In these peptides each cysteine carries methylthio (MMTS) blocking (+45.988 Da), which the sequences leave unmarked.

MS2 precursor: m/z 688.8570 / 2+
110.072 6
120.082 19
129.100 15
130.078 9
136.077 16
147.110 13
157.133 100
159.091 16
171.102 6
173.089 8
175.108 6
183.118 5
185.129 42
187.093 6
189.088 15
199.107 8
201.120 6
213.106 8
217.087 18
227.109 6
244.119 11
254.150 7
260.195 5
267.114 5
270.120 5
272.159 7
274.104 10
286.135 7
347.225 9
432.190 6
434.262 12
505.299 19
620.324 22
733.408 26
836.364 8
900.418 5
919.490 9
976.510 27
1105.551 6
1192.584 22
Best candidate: AISEGWLDASSLK
Probability: 0.99
Could also be: none
Mods: none; Mass error: +0.8 ppm; Cleavages seen: 10 of 12; Observed mass: 1375.699 Da; Stretches of unproven order: A1-I2, L12-K13
Peak annotations: [(157.133, "a2"), (185.129, "b2"), (976.510, "y9"), (733.408, "y7"), (1192.584, "y11"), (620.324, "y6"), (505.299, "y5"), (159.091, "imm(W)"), (434.262, "y4"), (274.104, "int. SEG"), (919.490, "y8"), (347.225, "y3"), (254.150, "b3-H2O"), (272.159, "b3"), (1105.551, "y10"), (260.195, "y2")]

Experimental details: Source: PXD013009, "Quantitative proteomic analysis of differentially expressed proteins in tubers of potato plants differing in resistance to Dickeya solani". Taxonomy: Solanum tuberosum. Lyophilized tuber tissue solubilized in ammonium bicarbonate/SDS, acetone precipitated, Lys-C and trypsin digested; nanoACQUITY BEH C18 nano-LC (5-35% acetonitrile, 180 min) coupled to Q Exactive, data-dependent MS/MS. Experimental condition: material: tuber tissue. Proteolysis: trypsin. Instrument used: Q Exactive.